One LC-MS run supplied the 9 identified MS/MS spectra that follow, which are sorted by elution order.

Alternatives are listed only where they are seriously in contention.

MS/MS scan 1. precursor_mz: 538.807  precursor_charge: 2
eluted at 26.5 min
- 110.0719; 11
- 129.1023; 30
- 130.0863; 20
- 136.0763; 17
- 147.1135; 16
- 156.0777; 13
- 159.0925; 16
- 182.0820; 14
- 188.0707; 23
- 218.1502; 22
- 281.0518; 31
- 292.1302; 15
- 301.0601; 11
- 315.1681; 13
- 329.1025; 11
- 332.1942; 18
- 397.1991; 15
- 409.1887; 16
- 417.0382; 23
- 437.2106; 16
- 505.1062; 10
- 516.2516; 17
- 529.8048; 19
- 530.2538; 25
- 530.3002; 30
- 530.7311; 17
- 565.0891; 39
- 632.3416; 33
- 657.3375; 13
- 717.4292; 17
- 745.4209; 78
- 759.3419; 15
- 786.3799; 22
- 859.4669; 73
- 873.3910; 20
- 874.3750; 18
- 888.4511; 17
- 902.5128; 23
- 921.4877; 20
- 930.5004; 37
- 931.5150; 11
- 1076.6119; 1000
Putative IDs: {"STRSSILNAK": 0.90}
Explained intensity: 75%; Protein: MORC family CW-type zinc finger protein 3 (MORC3, Q14149); Taxon: Homo sapiens; Measured neutral mass: 1075.599 Da
Ions assigned:
y(1)-H2O: 129.1023
y(1)-NH3: 130.0863
y(1): 147.1135
y(2): 218.1502
y(3)-NH3: 315.1681
y(3): 332.1942
precursor-H2O 2+: 529.8048
precursor-NH3 2+: 530.3002
b(6): 632.3416
a(7): 717.4292
b(7): 745.4209
b(8): 859.4669
a(9): 902.5128
b(9): 930.5004
precursor: 1076.6119

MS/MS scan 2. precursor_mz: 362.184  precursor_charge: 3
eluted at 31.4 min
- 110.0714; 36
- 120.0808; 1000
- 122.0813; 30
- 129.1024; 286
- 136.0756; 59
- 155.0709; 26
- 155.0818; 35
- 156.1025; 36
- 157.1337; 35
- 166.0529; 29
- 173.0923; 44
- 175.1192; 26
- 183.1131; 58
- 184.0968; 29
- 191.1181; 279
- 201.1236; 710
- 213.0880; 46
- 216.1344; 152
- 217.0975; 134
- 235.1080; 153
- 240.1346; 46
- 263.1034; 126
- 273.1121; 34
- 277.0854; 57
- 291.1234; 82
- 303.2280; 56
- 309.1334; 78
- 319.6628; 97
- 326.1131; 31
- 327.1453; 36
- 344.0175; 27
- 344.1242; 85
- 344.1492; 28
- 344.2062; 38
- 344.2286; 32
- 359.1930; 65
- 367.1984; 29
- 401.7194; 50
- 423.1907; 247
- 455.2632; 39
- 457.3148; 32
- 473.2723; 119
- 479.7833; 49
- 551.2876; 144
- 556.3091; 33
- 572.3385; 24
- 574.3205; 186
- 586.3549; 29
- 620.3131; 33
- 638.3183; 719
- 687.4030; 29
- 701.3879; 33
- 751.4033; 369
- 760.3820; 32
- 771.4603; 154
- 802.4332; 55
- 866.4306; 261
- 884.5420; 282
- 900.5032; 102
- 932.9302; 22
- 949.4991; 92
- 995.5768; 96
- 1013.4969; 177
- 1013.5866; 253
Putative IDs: {"AFDISKKEM(+15.99)": 0.99}
Explained intensity: 67%; Protein: 14-3-3 protein theta (YWHAQ, P27348); Taxon: Homo sapiens; Measured neutral mass: 1083.530 Da
Ions assigned:
F immonium: 120.0808
y(1): 166.0529
internal-IS-H2O: 183.1131
a(2): 191.1181
internal-IS: 201.1236
internal-SK: 216.1344
internal-FD-CO: 235.1080
internal-FD: 263.1034
y(2)-H2O: 277.0854
y(5) 2+: 319.6628
internal-SKK: 344.2286
y(3)-CH4SO: 359.1930
y(6)-H2O 2+: 367.1984
y(3): 423.1907
internal-ISKK: 457.3148
internal-SKKE: 473.2723
y(4): 551.2876
y(5)-CH4SO: 574.3205
y(5)-H2O: 620.3131
y(5): 638.3183
y(6)-CH4SO: 687.4030
y(6): 751.4033
y(7)-CH4SO: 802.4332
y(7): 866.4306
y(8)-CH4SO: 949.4991
y(8): 1013.4969

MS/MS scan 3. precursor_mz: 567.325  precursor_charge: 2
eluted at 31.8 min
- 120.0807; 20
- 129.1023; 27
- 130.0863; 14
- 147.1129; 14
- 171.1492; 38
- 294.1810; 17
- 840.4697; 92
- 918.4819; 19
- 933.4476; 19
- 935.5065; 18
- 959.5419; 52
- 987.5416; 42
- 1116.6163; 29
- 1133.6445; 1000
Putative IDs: {"VVNRVTGNFK": 0.90}
Explained intensity: 97%; Protein: Lamina-associated polypeptide 2, isoforms beta/gamma (TMPO, P42167); Taxon: Homo sapiens; Measured neutral mass: 1132.635 Da
Ions assigned:
F immonium: 120.0807
y(1)-H2O: 129.1023
y(1)-NH3: 130.0863
y(1): 147.1129
a(2): 171.1492
y(2): 294.1810
b(8): 840.4697
y(8)-NH3: 918.4819
y(8): 935.5065
a(9): 959.5419
b(9): 987.5416
precursor: 1133.6445

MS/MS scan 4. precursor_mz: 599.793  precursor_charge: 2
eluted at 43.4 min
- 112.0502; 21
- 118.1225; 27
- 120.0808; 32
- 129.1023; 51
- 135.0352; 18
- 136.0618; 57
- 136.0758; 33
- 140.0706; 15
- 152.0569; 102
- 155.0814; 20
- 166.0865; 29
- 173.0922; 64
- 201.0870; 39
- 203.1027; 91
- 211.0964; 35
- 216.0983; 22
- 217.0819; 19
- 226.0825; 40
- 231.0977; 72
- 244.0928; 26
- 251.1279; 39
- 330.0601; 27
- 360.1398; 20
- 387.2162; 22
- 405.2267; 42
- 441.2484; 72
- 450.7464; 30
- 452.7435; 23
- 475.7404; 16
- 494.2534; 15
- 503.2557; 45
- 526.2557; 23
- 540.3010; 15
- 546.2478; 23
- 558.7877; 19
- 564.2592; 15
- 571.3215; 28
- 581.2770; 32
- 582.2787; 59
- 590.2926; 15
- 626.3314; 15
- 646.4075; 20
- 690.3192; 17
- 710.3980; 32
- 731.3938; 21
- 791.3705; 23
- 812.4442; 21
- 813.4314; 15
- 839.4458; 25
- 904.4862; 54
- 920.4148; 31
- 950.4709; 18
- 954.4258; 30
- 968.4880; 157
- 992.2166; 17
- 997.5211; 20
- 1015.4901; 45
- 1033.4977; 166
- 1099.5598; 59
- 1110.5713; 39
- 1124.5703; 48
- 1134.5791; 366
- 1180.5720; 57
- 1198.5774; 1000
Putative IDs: {"TEEEM(+15.99)RKLF": 0.99}
Explained intensity: 49%; Protein: Non-POU domain-containing octamer-binding protein (NONO, Q15233); Taxon: Homo sapiens; Measured neutral mass: 1197.571 Da
Ions assigned:
F immonium: 120.0808
y(1): 166.0865
a(2): 203.1027
b(2): 231.0977
b(3): 360.1398
y(7)-H2O 2+: 475.7404
y(5)-CH4SO: 646.4075
y(5): 710.3980
y(6): 839.4458
y(7)-CH4SO: 904.4862
b(7): 920.4148
y(7)-H2O: 950.4709
y(7): 968.4880
b(8)-H2O: 1015.4901
b(8): 1033.4977
precursor: 1198.5774

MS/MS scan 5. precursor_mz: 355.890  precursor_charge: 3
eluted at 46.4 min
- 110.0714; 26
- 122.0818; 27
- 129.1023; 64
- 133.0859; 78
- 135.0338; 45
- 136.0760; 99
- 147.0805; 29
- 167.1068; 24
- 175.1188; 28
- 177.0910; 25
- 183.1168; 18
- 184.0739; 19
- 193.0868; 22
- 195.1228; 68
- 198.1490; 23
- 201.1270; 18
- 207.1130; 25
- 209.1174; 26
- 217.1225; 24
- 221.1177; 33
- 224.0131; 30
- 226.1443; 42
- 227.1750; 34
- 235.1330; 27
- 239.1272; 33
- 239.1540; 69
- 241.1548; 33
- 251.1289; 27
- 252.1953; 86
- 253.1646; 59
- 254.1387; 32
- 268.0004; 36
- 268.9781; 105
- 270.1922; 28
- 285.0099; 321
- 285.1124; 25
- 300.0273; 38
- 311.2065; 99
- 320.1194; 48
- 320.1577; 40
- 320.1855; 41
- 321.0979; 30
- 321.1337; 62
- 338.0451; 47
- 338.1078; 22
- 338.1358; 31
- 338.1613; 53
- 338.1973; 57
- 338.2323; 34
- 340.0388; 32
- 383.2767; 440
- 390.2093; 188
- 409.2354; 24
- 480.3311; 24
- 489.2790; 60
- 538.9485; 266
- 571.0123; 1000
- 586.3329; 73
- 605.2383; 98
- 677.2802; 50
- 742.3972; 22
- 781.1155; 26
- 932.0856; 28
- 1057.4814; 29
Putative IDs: {"RLLPPVGTGR": 0.99}
Explained intensity: 19%; Protein: Uridine-cytidine kinase-like 1 (UCKL1, Q9NWZ5); Taxon: Homo sapiens; Measured neutral mass: 1064.648 Da
Ions assigned:
y(1): 175.1188
b(2)-NH3: 253.1646
b(2): 270.1922
b(3): 383.2767
y(4): 390.2093
b(4): 480.3311
y(5): 489.2790
y(6): 586.3329

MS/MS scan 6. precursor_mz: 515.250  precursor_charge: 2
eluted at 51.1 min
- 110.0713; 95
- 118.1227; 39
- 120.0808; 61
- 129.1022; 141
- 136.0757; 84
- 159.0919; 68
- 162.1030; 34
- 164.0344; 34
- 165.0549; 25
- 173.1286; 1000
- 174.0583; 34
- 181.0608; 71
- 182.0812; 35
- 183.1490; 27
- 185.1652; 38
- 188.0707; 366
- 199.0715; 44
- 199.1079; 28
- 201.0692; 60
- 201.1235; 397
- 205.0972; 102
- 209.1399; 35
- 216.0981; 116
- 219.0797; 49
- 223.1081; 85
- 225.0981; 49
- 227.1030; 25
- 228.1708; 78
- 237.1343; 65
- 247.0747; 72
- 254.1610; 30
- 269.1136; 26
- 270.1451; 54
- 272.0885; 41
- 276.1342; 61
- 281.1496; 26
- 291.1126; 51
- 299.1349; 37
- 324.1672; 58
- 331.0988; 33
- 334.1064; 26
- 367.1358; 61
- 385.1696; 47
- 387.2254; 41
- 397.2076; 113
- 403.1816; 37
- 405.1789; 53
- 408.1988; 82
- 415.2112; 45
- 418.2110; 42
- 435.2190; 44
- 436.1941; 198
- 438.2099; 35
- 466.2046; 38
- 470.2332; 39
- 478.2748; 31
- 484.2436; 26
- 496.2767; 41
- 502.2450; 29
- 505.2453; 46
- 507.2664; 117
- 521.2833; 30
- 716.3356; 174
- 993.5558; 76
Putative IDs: {"MDSSLVKSY": 0.90}
Explained intensity: 8%; Protein: Cyclin-dependent kinase 1 (CDK1, P06493); Taxon: Homo sapiens; Measured neutral mass: 1028.485 Da
Ions assigned:
Y immonium: 136.0757
y(1): 182.0812
a(2): 219.0797
b(2): 247.0747
y(2): 269.1136
b(3): 334.1064
y(3): 397.2076
y(4): 496.2767

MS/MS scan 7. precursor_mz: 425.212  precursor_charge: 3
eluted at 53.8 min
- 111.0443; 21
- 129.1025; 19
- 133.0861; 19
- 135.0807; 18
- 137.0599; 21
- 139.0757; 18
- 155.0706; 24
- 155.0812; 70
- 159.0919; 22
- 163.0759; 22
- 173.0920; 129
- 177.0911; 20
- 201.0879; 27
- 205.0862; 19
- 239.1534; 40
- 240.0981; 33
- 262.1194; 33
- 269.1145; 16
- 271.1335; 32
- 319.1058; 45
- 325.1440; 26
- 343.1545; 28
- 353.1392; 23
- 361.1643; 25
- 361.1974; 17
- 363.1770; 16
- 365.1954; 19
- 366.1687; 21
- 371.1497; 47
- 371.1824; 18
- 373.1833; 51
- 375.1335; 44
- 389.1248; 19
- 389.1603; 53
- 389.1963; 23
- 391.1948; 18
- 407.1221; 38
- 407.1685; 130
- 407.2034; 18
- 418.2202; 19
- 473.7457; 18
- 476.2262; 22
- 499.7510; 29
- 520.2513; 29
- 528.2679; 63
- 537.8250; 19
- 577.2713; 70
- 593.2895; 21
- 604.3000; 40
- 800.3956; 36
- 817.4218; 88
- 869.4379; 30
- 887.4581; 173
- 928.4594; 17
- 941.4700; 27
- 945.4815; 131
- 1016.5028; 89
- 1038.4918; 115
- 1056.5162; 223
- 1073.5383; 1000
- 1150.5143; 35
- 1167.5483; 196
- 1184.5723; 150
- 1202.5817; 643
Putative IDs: {"AEQQGRWRGW": 0.99}
Explained intensity: 57%; Protein: Protein CNPPD1 (CNPPD1, Q9BV87); Taxon: Homo sapiens; Measured neutral mass: 1272.614 Da
Ions assigned:
W immonium: 159.0919
a(2): 173.0920
b(2): 201.0879
y(2): 262.1194
y(3): 418.2202
internal-QGRW: 528.2679
y(4): 604.3000
y(6)-NH3: 800.3956
y(6): 817.4218
y(7)-NH3: 928.4594
y(7): 945.4815
y(8)-NH3: 1056.5162
y(8): 1073.5383
y(9)-H2O: 1184.5723
y(9): 1202.5817

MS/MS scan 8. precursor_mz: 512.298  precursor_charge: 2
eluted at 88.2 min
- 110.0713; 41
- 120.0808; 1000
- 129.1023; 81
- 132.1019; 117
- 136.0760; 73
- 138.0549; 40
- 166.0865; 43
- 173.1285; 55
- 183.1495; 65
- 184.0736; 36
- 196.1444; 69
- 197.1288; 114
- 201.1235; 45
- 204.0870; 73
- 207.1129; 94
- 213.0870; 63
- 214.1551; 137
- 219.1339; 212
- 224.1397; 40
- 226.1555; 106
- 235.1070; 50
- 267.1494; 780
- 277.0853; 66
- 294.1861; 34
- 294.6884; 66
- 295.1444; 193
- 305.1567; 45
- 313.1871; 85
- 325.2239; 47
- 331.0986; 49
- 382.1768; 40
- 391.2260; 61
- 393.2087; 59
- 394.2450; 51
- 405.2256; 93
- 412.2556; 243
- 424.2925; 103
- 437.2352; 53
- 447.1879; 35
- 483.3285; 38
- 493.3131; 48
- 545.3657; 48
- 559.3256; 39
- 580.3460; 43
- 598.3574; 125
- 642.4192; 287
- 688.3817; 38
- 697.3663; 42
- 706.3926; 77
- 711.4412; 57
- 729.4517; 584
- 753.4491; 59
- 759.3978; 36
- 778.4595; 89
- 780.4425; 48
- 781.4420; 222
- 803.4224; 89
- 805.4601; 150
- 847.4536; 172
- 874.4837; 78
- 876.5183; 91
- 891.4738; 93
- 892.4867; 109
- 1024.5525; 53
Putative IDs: {"FFSPKVVSL": 0.99}
Explained intensity: 63%; Protein: Ras GTPase-activating-like protein IQGAP1 (IQGAP1, P46940); Taxon: Homo sapiens; Measured neutral mass: 1022.581 Da
Ions assigned:
F immonium: 120.0808
y(1): 132.1019
y(2)-H2O: 201.1235
internal-FS-CO: 207.1129
y(2): 219.1339
internal-PK: 226.1555
internal-FS: 235.1070
a(2): 267.1494
b(2): 295.1444
internal-SPK: 313.1871
internal-PKV: 325.2239
b(3): 382.1768
internal-SPKV: 412.2556
internal-PKVV: 424.2925
y(5): 545.3657
y(6): 642.4192
b(6)-H2O: 688.3817
b(6): 706.3926
y(7)-H2O: 711.4412
y(7): 729.4517
b(7): 805.4601
b(8)-H2O: 874.4837
y(8): 876.5183
b(8): 892.4867

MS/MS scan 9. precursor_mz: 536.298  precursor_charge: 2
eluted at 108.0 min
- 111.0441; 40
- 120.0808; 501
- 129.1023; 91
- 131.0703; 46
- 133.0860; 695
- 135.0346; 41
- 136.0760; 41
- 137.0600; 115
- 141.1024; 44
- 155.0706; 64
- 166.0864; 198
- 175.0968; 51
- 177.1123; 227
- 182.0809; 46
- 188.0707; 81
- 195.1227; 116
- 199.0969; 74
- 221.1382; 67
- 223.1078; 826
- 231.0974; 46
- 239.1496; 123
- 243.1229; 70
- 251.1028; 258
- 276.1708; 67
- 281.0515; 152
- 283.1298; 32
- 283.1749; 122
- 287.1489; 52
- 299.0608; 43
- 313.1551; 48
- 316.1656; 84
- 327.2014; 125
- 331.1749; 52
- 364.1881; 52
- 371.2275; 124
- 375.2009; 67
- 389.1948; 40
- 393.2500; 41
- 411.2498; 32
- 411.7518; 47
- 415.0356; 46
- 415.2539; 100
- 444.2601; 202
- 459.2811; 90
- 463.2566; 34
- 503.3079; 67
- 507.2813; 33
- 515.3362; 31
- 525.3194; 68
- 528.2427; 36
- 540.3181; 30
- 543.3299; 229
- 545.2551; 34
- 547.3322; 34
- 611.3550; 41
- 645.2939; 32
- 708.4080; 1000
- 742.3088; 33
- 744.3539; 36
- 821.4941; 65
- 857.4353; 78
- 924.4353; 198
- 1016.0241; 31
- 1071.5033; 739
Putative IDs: {"SYLPAFKVF": 0.99}
Explained intensity: 43%; Protein: Glycogenin-1 (GYG1, P46976); Taxon: Homo sapiens; Measured neutral mass: 1070.581 Da
Ions assigned:
F immonium: 120.0808
Y immonium: 136.0760
y(1): 166.0864
a(2): 223.1078
b(2): 251.1028
internal-PAF: 316.1656
b(3): 364.1881
y(3): 393.2500
y(7) 2+: 411.2498
internal-PAFK: 444.2601
y(4): 540.3181
internal-PAFKV: 543.3299
y(5): 611.3550
y(6): 708.4080
y(7): 821.4941

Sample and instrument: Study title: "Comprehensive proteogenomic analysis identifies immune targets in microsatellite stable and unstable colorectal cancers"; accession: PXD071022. Taxonomy: Homo sapiens. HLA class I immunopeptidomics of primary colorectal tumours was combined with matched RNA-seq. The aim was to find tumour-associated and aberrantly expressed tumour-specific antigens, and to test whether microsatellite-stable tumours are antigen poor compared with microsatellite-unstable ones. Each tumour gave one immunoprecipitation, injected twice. Experimental condition: material: primary tumor tissue (sigmoid colon); clinical group: colon adenocarcinoma; extract: HLA class I peptides (W6/32 immunoprecipitation). Prep note: protease digestion skipped. MS used: Orbitrap Ascend.